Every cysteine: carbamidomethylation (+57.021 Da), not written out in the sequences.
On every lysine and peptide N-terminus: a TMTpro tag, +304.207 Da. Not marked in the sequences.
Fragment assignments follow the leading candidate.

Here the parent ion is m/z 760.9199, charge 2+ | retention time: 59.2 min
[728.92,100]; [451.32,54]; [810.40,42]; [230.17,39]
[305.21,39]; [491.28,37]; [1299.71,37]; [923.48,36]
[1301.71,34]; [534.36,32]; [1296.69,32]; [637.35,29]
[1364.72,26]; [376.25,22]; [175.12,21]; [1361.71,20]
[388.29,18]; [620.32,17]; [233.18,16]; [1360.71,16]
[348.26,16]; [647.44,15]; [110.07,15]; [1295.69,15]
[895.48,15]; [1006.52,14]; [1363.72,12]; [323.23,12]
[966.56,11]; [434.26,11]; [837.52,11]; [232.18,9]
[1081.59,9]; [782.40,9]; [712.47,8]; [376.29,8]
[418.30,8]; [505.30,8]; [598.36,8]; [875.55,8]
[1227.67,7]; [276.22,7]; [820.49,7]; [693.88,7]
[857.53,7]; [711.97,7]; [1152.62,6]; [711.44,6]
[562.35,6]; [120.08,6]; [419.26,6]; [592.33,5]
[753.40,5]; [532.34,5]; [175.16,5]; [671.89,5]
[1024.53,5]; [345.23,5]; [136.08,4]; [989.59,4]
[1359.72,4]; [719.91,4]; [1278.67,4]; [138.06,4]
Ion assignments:
* 305.21 = whole tag
* 348.26 = a1+
* 376.25 = b1+
* 451.32 = y1+
* 491.28 = b2+
* 534.36 = y2-CH4SO+
* 592.33 = a3+
* 598.36 = y2+
* 620.32 = b3+
* 647.44 = y3-CH4SO+
* 711.44 = y3+
* 728.92 = prec-CH4SO++
* 782.40 = a4+
* 810.40 = b4+
* 837.52 = y4-CH4SO+
* 895.48 = a5+
* 923.48 = b5+
* 966.56 = y5-CH4SO+
* 1006.52 = b6-CH4SO+
* 1081.59 = y6-CH4SO+
Proposed sequence: ADEW(kyn)LM(ox)K
Posterior probability: 90%
Alternatives: none in contention
Theoretical neutral mass: 1519.8202 Da
Bonds covered: 6 of 6
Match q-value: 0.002
Neutral mass: 1519.825 Da

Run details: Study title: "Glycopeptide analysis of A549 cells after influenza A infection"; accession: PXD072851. Sample details: organism: Homo sapiens; influenza A virus; strain: A549; material: cells; fraction: F14. For digestion, trypsin was used. Fragmented using HCD.